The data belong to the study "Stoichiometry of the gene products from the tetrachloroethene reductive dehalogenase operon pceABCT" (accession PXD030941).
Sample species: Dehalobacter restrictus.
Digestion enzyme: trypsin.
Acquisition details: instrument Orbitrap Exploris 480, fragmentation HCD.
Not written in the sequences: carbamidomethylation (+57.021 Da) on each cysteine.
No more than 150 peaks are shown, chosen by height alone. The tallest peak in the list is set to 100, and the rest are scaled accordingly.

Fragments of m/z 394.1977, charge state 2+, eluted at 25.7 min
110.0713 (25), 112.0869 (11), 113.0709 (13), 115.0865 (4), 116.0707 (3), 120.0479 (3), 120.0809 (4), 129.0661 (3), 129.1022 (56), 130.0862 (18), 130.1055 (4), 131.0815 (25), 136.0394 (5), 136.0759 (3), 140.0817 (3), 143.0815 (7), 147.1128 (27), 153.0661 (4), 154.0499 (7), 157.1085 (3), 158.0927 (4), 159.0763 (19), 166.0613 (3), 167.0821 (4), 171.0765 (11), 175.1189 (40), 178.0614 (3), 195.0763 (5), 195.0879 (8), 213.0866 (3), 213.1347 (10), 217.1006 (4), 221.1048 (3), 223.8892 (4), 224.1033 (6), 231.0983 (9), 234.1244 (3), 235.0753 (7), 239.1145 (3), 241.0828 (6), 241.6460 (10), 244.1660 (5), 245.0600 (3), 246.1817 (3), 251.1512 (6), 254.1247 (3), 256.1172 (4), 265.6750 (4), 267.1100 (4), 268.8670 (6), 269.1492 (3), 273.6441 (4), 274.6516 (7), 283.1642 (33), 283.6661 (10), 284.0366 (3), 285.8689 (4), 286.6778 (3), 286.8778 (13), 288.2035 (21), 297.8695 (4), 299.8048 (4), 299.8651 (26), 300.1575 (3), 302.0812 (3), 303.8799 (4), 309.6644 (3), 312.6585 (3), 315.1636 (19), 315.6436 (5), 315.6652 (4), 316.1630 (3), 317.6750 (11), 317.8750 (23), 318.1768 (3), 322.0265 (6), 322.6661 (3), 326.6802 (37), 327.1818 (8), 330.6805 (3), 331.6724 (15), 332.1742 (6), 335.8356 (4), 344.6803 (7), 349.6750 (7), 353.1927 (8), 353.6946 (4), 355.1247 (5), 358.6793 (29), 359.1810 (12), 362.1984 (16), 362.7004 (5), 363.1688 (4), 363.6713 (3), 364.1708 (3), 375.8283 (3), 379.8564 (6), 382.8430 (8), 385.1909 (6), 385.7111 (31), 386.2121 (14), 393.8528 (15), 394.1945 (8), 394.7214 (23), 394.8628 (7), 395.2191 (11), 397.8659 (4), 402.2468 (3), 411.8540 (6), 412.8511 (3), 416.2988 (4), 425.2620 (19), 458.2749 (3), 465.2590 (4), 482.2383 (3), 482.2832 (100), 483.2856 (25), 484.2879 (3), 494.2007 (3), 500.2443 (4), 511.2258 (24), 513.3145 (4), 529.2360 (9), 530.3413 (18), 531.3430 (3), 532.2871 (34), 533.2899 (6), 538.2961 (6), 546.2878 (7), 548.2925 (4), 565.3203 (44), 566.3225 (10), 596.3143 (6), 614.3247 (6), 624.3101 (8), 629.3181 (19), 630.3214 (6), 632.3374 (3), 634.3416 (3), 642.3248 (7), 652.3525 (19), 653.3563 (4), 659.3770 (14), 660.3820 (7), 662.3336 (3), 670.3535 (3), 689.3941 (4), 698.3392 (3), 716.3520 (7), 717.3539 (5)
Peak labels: y1 (175.1189), y2 (288.2035), y3 (425.2620), y4 (482.2832), y4^2 (241.6460), y5 (629.3181), y5^2 (315.1636), y6 (716.3520), y6^2 (358.6793), b2 (159.0763), y1-H2O (157.1085), y1-NH3 (158.0927), y4-NH3 (465.2590), y5-CH4SO (565.3203), y5-CH4SO^2 (283.1642), y6-CH4SO (652.3525), y6-H2O (698.3392), y6-CH4SO^2 (326.6802), y6-H2O^2 (349.6750), a2 (131.0815), parent-CH4SO^2 (362.1984), parent-H2O^2 (385.1909), parent^2 (394.1945), imm H (110.0713), imm R-NH3 (112.0869), y5-CH4SO^2 isotope (283.6661), y5^2 isotope (315.6652), y6-CH4SO^2 isotope (327.1818), y6^2 isotope (359.1810), parent-CH4SO^2 isotope (362.7004), y4 isotope (483.2856), y4 2nd isotope (484.2879), y5-CH4SO isotope (566.3225), y5 isotope (630.3214), y6-CH4SO isotope (653.3563), y6 isotope (717.3539)
Top hit: ASM[Oxidation]GHLR (99%)
Formula: C31H54N12O10S; Calculated mass: 786.3807 Da; Mass error: +0.2 ppm; Cleavages seen: 6 of 6; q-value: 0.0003; Protein match: DNA topoisomerase 1 (topA, A0A857DIM6); Protein positions: 29-35; Species: Dehalobacter restrictus; Observed mass: 786.381 Da; Stretches of unproven order: none